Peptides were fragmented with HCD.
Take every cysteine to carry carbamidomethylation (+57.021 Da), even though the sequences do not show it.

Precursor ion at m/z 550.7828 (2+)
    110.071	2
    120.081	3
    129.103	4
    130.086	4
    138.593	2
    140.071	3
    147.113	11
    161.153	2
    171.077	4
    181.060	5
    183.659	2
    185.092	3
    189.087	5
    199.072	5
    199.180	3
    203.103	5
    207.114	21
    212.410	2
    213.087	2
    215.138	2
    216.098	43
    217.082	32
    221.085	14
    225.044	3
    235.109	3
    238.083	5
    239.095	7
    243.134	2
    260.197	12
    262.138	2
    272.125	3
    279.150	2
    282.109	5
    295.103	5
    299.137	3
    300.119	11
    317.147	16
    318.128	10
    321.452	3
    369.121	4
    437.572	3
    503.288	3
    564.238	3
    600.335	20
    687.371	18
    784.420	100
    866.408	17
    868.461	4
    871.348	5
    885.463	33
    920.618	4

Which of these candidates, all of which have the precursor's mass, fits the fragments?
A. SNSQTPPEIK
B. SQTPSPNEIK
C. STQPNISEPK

Candidate B. Ion matches (b and y): 2 for A, 9 for B and 5 for C.

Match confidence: firm
Ion assignments: y7 (784.420), b2 (216.098), y8 (885.463), y5 (600.335), y6 (687.371), b3 (317.147), y2 (260.197), y1 (147.113), b3-NH3 (300.119), b2-NH3 (199.072), y1-H2O (129.103), y1-NH3 (130.086), b3-H2O (299.137), y4 (503.288), int(PS) (185.092), int(EI) (243.134), int(EI-CO) (215.138)